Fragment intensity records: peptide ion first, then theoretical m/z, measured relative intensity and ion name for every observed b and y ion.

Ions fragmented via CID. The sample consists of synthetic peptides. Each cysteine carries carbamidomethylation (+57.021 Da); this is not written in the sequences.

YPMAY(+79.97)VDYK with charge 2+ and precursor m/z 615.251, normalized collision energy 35
261.12=9% "b2"
310.18=62% "y2"
392.16=3% "b3"
425.20=2% "y3"
463.20=3% "b4"
485.19=23% "y7 2+"
524.27=5% "y4"
533.72=82% "y8 2+"
706.23=4% "b5"
767.30=14% "y5"
805.30=2% "b6"
838.34=26% "y6"
920.33=100% "b7"
969.38=48% "y7"
1066.43=5% "y8"
1083.39=5% "b8"

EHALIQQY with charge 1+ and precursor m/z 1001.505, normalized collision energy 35
310.14=4% "y2"
338.15=16% "b3"
438.20=13% "y3"
451.23=31% "b4"
551.28=10% "y4"
564.31=83% "b5"
664.37=18% "y5"
692.37=63% "b6"
735.40=23% "y6"
820.43=100% "b7"
872.46=7% "y7"

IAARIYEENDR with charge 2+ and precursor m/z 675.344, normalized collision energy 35
256.17=3% "b3"
290.15=2% "y2"
404.19=22% "y3"
412.27=12% "b4"
413.17=3% "y6 2+"
525.35=6% "b5"
533.23=42% "y4"
547.76=5% "y8 2+"
583.28=15% "y9 2+"
588.29=2% "b10 2+"
618.80=5% "y10 2+"
662.27=9% "y5"
688.41=12% "b6"
817.46=56% "b7"
825.34=32% "y6"
938.42=31% "y7"
946.50=33% "b8"
1060.54=7% "b9"
1175.57=100% "b10"

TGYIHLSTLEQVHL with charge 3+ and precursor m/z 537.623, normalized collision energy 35
159.08=1% "b2"
269.16=8% "y2"
286.64=4% "b5 2+"
313.17=3% "y5 2+"
322.14=7% "b3"
343.19=8% "b6 2+"
368.23=12% "y3"
369.71=12% "y6 2+"
386.70=4% "b7 2+"
420.23=7% "y7 2+"
435.22=5% "b4"
437.23=14% "b8 2+"
463.75=11% "y8 2+"
493.77=82% "b9 2+"
496.29=22% "y4"
520.29=70% "y9 2+"
558.29=13% "b10 2+"
572.28=7% "b5"
588.82=7% "y10 2+"
622.32=11% "b11 2+"
625.33=47% "y5"
645.36=38% "y11 2+"
671.85=7% "b12 2+"
685.37=8% "b6"
726.90=100% "y12 2+"
738.41=13% "y6"
740.38=74% "b13 2+"
755.41=43% "y13 2+"
772.40=5% "b7"
839.46=9% "y7"
873.45=13% "b8"
926.49=5% "y8"
986.53=5% "b9"
1039.58=1% "y9"

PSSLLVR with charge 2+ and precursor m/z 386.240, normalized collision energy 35
175.12=22% "y1"
185.09=31% "b2"
272.12=6% "b3"
274.19=18% "y2"
337.71=1% "y6 2+"
498.29=6% "b5"
500.36=18% "y4"
587.39=100% "y5"
597.36=6% "b6"
674.42=66% "y6"

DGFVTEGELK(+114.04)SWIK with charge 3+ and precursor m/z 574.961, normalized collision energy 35
173.06=1% "b2"
320.12=22% "b3"
388.23=4% "y5 2+"
419.19=9% "b4"
444.77=8% "y6 2+"
446.28=2% "y3"
509.29=2% "y7 2+"
520.24=2% "b5"
533.31=7% "y4"
537.80=12% "y8 2+"
595.79=1% "b10 2+"
602.32=10% "y9 2+"
649.28=1% "b6"
652.85=64% "y10 2+"
702.38=100% "y11 2+"
732.34=2% "b12 2+"
775.45=15% "y5"
788.89=2% "b13 2+"
804.43=3% "y13 2+"
835.35=2% "b8"

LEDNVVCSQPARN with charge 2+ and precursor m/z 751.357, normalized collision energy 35
289.16=14% "y2"
360.20=1% "y3"
457.25=78% "y4"
472.20=2% "b4"
571.27=24% "b5"
572.78=5% "y10 2+"
585.31=9% "y5"
630.29=5% "y11 2+"
670.34=17% "b6"
672.34=26% "y6"
685.33=100% "b12 2+"
694.81=9% "y12 2+"
830.37=10% "b7"
832.37=51% "y7"
917.40=6% "b8"
931.44=50% "y8"
1030.51=7% "y9"
1045.46=45% "b9"
1144.55=4% "y10"
1213.55=11% "b11"
1259.58=7% "y11"
1369.65=2% "b12"

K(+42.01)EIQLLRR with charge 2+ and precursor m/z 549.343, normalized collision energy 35
175.12=20% "y1"
271.15=3% "b4 2+"
300.16=27% "b2"
331.22=4% "y2"
343.23=4% "y5 2+"
384.24=5% "b6 2+"
399.77=100% "y6 2+"
413.24=21% "b3"
444.30=5% "y3"
462.29=4% "b7 2+"
464.29=7% "y7 2+"
541.30=87% "b4"
557.39=6% "y4"
654.38=7% "b5"
685.45=5% "y5"
767.47=4% "b6"
798.53=4% "y6"
923.57=48% "b7"
927.57=2% "y7"

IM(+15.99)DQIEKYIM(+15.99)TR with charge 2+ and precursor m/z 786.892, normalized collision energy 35
261.13=6% "b2"
376.15=6% "b3"
423.20=6% "y3"
504.21=6% "b4"
536.29=12% "y4"
599.32=18% "y9 2+"
617.30=6% "b5"
656.83=29% "y10 2+"
699.35=29% "y5"
730.35=24% "y11 2+"
746.34=100% "b6"
827.44=29% "y6"
956.49=35% "y7"
1069.57=12% "y8"
1150.58=6% "b9"
1312.66=24% "y10"
1398.66=6% "b11"

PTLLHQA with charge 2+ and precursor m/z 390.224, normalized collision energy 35
199.11=30% "b2"
218.11=13% "y2"
281.67=4% "b5 2+"
312.19=100% "b3"
341.70=5% "y6 2+"
345.70=73% "b6 2+"
355.17=49% "y3"
425.28=6% "b4"
468.26=23% "y4"
562.33=42% "b5"
581.34=73% "y5"
682.39=31% "y6"